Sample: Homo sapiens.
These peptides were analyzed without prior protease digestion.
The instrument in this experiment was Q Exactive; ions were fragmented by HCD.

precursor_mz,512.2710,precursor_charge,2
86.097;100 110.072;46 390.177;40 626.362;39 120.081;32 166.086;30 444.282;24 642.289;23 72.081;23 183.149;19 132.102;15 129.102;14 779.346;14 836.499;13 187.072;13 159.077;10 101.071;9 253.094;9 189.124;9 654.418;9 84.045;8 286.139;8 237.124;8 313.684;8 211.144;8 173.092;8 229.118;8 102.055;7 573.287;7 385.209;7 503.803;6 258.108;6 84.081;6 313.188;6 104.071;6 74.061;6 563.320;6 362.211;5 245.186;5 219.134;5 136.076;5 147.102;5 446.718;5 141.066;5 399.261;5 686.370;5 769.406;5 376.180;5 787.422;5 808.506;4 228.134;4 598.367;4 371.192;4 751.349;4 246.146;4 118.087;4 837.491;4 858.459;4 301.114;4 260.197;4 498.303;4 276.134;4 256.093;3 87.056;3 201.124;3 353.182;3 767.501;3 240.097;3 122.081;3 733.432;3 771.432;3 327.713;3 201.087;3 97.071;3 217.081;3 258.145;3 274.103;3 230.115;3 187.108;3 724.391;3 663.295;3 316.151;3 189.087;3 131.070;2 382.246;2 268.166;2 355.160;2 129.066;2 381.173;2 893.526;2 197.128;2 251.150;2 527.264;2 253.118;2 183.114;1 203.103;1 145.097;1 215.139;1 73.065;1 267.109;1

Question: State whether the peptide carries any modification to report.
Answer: No, nothing to report.

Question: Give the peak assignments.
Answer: 166.09 y1 | 237.12 y2 | 258.15 b2 | 573.29 b5 | 686.37 b6 | 787.42 b7 | 858.46 b8 | 769.41 b7-H2O | 385.21 b7-H2O++ | 316.15 internal SDI | 399.26 internal IITA | 74.06 T immonium | 84.05 E-H2O immonium | 84.08 K-NH3 immonium | 86.10 L/I immonium | 102.06 E immonium | 120.08 F immonium

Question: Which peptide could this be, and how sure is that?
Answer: {"KESDIITAF": "good"}

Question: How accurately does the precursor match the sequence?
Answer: Since the calculated m/z is 512.2715, the error works out to -1.0 ppm.

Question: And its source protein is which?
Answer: DmX-like protein 1 (DMXL1, Q9Y485), residues 2638 to 2646.

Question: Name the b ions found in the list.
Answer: b2, b5, b6, b7 and b8.

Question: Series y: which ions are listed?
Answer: y1 and y2.